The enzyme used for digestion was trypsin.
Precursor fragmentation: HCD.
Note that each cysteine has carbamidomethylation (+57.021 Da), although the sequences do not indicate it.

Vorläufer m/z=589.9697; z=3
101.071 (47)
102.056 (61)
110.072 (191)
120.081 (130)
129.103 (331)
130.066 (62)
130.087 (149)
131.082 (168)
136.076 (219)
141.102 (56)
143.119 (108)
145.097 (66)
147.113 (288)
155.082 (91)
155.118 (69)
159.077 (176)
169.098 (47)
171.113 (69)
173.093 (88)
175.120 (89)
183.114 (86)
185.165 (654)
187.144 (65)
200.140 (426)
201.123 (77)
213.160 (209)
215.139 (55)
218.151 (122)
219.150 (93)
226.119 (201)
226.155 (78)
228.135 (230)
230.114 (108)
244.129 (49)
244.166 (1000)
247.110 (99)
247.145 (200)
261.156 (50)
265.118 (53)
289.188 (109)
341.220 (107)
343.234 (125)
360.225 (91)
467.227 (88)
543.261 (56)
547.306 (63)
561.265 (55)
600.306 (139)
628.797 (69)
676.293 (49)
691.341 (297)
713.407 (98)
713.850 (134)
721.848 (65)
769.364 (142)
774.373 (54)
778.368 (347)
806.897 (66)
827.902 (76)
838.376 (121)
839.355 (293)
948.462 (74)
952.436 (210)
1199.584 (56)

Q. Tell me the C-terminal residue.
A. Lysine, symbol K.

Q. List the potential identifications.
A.
* LVEGLNGHNCSQVAAAK [confident, 99%]

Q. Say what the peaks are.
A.
| m/z | ion |
|---|---|
| 101.071 | imm(Q) |
| 102.056 | imm(E) |
| 110.072 | imm(H) |
| 129.103 | y(1)-H2O |
| 130.087 | y(1)-NH3 |
| 145.097 | y(3)++ |
| 147.113 | y(1) |
| 185.165 | a(2) |
| 200.140 | y(2)-H2O |
| 201.123 | y(2)-NH3 |
| 213.160 | b(2) |
| 218.151 | y(2) |
| 289.188 | y(3) |
| 360.225 | y(4) |
| 543.261 | y(10)++ |
| 628.797 | y(12)++ |
| 713.850 | y(14)++ |
| 769.364 | y(15)-H2O++ |
| 778.368 | y(15)++ |
| 827.902 | y(16)++ |
| 948.462 | y(9) |

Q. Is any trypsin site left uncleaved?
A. No site was missed.